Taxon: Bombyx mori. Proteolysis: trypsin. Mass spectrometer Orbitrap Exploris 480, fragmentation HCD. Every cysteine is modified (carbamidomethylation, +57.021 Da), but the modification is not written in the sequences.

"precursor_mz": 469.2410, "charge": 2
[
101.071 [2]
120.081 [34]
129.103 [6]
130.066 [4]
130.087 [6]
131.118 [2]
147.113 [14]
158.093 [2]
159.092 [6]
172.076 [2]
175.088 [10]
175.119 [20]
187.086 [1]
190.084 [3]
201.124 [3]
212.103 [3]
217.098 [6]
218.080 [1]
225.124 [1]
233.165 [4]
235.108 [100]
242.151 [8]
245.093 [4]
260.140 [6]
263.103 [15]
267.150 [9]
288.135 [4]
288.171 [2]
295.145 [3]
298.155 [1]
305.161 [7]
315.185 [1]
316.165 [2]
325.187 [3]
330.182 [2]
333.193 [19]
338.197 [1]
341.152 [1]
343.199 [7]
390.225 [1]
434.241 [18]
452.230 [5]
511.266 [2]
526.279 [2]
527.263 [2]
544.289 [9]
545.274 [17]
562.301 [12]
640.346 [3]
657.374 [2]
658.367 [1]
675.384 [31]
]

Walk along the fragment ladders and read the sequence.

The precursor's neutral mass is 936.467 Da, given m/z 469.2410 and charge 2+.

y-ion ladder, read starting at the C-terminus, from H2O plus a proton (19.018):
y1 147.113: +128.095 = K
y2 333.193: +186.080 = W
y3 434.241: +101.048 = T
y4 562.301: +128.060 = Q
y5 675.384: +113.083 = L/I
Final y -> MH+: 262.09 = possibly D + F, or M + M

From these steps alone: {262.09}LQTWK. L = Leu or Ile.

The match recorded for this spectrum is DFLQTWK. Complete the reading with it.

262.09 Da is DF, whose residues add up to 262.095.
Whole peptide: calculated 936.471 Da, measured 936.467.

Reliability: 99%
Labelled peaks:
* 101.071 = imm Q
* 120.081 = imm F
* 129.103 = y1-H2O
* 130.087 = y1-NH3
* 147.113 = y1
* 159.092 = imm W
* 235.108 = a2
* 242.151 = LQ internal
* 245.093 = b2-H2O
* 260.140 = TW-CO internal
* 263.103 = b2
* 288.135 = TW internal
* 315.185 = y2-H2O
* 316.165 = y2-NH3
* 325.187 = LQT-H2O internal
* 333.193 = y2
* 338.197 = y5++
* 343.199 = LQT internal
* 434.241 = y3
* 544.289 = y4-H2O
* 545.274 = y4-NH3
* 562.301 = y4
* 657.374 = y5-H2O
* 675.384 = y5